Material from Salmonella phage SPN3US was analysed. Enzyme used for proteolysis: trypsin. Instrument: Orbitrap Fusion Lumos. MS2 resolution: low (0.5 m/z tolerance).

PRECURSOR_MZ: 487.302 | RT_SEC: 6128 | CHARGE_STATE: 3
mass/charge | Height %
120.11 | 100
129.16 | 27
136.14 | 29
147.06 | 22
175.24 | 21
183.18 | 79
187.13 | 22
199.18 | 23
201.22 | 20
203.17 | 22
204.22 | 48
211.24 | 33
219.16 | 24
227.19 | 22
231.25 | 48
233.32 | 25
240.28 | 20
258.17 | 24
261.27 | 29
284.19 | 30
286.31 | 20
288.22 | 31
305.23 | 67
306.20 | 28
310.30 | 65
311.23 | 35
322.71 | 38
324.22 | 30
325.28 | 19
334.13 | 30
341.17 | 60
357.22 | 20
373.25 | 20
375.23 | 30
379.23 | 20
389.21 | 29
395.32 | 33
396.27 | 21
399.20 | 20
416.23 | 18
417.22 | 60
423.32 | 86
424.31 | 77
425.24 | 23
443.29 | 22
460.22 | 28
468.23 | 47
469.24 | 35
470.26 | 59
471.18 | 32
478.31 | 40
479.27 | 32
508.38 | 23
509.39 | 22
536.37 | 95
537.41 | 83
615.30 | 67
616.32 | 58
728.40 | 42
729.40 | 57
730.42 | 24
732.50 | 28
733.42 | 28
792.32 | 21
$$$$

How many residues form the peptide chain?
It has 13 residues.

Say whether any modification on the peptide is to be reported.
No, nothing to report.

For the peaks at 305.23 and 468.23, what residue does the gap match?
The spacing of 163.00 matches tyrosine (Y), whose residue mass is 163.06.

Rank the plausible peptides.
LPLVIPVLFYTGK [secure, 99%]

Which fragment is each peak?
y1+	147.06
y2+	204.22
y3+	305.23
y4+	468.23
y5+	615.30
y6+	728.40
b2+	211.24
b3+	324.22
b5+	536.37
b7+	732.50
y1-H2O+	129.16
y2-NH3+	187.13
a2+	183.18
a5+	508.38
b4+ or b8++	423.32
imm F	120.11
imm Y	136.14

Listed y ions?
y1, y2, y3, y4, y5 and y6.

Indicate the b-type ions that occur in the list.
b2, b3, b5 and b7.

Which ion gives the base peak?
At m/z 120.11: imm F, corresponding to the immonium ion of phenylalanine.